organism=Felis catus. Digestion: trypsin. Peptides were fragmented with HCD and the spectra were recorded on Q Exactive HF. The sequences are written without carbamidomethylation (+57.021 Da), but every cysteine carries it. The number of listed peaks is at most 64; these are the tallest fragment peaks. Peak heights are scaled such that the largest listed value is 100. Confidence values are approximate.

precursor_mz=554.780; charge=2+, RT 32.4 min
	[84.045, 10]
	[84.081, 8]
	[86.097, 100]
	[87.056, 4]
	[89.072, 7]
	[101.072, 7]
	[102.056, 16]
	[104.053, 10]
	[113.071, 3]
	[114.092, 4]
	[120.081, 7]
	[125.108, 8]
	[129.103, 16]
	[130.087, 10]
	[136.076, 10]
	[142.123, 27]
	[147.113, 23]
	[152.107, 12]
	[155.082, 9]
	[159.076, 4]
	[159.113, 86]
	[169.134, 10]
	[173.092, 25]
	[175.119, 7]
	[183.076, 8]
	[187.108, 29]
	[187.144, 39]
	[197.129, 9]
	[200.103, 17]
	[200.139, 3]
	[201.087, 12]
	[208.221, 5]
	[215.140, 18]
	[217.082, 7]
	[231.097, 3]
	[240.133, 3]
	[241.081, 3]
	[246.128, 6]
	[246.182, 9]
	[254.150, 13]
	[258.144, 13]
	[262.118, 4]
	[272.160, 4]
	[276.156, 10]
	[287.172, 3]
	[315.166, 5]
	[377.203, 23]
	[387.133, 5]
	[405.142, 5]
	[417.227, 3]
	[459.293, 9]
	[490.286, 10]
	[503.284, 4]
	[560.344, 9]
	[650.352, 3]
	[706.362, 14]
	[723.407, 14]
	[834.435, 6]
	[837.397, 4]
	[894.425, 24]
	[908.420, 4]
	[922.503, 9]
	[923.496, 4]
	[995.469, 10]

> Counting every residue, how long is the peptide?
10 residues.

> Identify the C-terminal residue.
K = lysine.

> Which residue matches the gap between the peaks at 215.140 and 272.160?
Here the gap is 57.020, a match for glycine (G) with its residue mass of 57.021.

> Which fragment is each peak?
147.113 → y1 +K
276.156 → y2 +E
377.203 → y3 +T
490.286 → y4 +I
706.362 → y6 +SE
837.397 → y7 +M
894.425 → y8 +G
995.469 → y9 +T
215.140 → b2 +LT
272.160 → b3 +G
129.103 → y1-18
130.087 → y1-17
258.144 → y2-18
197.129 → b2-18
254.150 → b3-18
187.144 → a2
159.076 → internal TG
217.082 → internal SE
231.097 → internal TE
405.142 → internal GMSE
84.045 → immonium E-18
84.081 → immonium K-17
86.097 → immonium L/I
102.056 → immonium E
104.053 → immonium M

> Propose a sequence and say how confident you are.
LTGMSEITEK - 99%